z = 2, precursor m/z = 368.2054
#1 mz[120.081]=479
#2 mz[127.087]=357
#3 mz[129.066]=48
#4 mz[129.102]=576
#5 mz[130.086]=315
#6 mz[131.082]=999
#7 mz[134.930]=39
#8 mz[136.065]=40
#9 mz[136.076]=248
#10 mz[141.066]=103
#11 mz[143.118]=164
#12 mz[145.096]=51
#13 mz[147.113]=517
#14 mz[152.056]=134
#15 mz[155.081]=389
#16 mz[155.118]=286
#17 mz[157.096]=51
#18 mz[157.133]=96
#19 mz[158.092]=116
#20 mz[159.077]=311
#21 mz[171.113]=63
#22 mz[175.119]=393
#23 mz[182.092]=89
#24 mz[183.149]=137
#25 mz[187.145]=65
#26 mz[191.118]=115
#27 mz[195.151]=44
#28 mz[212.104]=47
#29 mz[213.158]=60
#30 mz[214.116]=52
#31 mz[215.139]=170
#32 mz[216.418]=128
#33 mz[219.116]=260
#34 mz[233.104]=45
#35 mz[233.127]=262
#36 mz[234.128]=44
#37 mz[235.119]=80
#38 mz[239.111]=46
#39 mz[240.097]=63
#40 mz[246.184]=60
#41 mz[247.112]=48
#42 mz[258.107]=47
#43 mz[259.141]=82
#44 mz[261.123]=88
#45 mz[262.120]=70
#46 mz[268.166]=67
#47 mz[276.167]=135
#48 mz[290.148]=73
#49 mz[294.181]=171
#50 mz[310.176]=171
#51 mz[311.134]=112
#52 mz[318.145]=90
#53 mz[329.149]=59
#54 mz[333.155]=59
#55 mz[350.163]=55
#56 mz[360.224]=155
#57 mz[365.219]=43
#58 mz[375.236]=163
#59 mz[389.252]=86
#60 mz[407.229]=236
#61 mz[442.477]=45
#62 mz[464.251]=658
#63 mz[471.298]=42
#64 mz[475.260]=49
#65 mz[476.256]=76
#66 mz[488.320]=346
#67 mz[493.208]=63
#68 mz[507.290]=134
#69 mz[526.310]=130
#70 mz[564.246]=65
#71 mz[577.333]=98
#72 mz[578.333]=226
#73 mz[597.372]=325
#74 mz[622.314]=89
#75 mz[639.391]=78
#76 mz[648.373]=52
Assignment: SAIGPYK (0.99)
Formula: C34H54N8O10 | Calculated mass: 734.3963 Da | Backbone bonds with an ion: 6 of 6 | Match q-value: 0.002 | Residues whose order the peaks leave open: none
Peak identities:
129.102 → y(1)-H2O
130.086 → y(1)-NH3
131.082 → a(2)
136.076 → imm. Y
141.066 → b(2)-H2O
147.113 → y(1)
159.077 → b(2)
268.166 → int IGP
310.176 → y(2)
318.145 → int GPY
407.229 → y(3)
464.251 → y(4)
577.333 → y(5)
648.373 → y(6)

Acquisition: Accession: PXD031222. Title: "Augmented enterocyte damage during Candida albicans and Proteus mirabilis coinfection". The study covers Candida albicans and Proteus mirabilis HI4320. Conditions of this sample: strain: HI4320; medium: KBM cell culture medium; treatment: none (unconditioned medium); time: 5 h. The sample was digested using trypsin. Recorded on Q Exactive HF.